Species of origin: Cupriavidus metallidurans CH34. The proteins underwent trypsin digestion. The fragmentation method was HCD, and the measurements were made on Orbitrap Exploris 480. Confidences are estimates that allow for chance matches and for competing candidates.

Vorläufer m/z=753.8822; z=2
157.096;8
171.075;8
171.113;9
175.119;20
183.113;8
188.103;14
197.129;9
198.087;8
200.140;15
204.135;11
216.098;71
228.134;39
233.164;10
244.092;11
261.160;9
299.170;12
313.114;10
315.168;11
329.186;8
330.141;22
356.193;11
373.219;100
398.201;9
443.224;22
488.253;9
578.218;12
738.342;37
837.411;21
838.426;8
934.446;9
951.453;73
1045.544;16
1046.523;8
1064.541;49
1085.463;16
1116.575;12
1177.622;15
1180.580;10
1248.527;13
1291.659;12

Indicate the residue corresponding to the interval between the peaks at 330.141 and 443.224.
The residue matching the gap of 113.083 is leucine or isoleucine (L/I), residue mass 113.084.

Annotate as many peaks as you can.
373.219 y3
951.453 y8
216.098 b2
1064.541 y9
228.134 internal NL
738.342 y6
330.141 b3
443.224 b4
837.411 y7
175.119 y1
200.140 internal NL-CO
1177.622 y10
188.103 a2
1291.659 y11
356.193 y3-NH3
313.114 b3-NH3
198.087 b2-H2O
1046.523 y9-H2O

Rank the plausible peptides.
NTNLLNVSYDPTR (99%)